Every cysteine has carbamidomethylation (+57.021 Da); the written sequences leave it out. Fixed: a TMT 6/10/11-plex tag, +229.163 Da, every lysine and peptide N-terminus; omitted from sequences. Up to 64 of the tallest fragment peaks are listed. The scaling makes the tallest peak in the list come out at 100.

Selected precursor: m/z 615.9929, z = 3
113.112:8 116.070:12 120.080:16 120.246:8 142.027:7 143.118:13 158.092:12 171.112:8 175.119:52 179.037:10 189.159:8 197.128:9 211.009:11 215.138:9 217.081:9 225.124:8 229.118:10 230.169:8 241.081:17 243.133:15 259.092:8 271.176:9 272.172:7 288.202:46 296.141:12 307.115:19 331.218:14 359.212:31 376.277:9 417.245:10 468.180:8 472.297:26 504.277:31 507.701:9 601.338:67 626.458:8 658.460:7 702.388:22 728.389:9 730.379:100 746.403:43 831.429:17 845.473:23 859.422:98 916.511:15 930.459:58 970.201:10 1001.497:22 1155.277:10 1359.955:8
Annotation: y1 +R (175.119) | y2 +L (288.202) | y3 +Q(+0.98) (417.245) | y4 +S (504.277) | y6 +EL (746.403) | y7 +V (845.473) | y8 +A (916.511) | b1 +E (359.212) | b2 +I (472.297) | b3 +E (601.338) | b4 +Q(+0.98) (730.379) | b5 +E (859.422) | b6 +A (930.459) | b7 +A (1001.497) | y1-NH3 (158.092) | y2-NH3 (271.176) | y6-H2O (728.389) | a1 (331.218) | a4 (702.388) | a5 (831.429) | int. AV-CO (143.118) | int. AV (171.112) | int. IE-CO (215.138) | int. SQ(+0.98) (217.081) | int. IE-H2O (225.124) | int. VE (229.118) | int. EQ(+0.98)-H2O (241.081) | int. IE (243.133) | int. EQ(+0.98) (259.092) | tag ion (230.169)
Suggested sequence: EIEQ(+0.98)EAAVELSQ(+0.98)LR (0.99)
Molecular formula: C76[13C]4H133N18[15N]O30
Precursor error: -0.1 ppm
Backbone bonds with an ion: 12 of 13
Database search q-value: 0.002
From protein: Cytochrome b-c1 complex subunit Rieske, mitochondrial (UQCRFS1, P47985)
Protein's organism: Homo sapiens
Precursor neutral mass: 1844.957 Da
Residues whose order the peaks leave open: E9-L10

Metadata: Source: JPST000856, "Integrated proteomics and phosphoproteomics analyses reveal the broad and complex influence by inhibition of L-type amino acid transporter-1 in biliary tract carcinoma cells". The biological source of the sample is Homo sapiens. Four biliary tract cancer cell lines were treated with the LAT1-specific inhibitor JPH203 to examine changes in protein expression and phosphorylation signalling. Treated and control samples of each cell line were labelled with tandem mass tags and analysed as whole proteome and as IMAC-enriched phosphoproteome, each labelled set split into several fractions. Sample conditions: strain: HuCCT1; material: biliary tract cancer cells; extract: whole proteome. The sample was digested using trypsin. The peptides were measured on Q Exactive.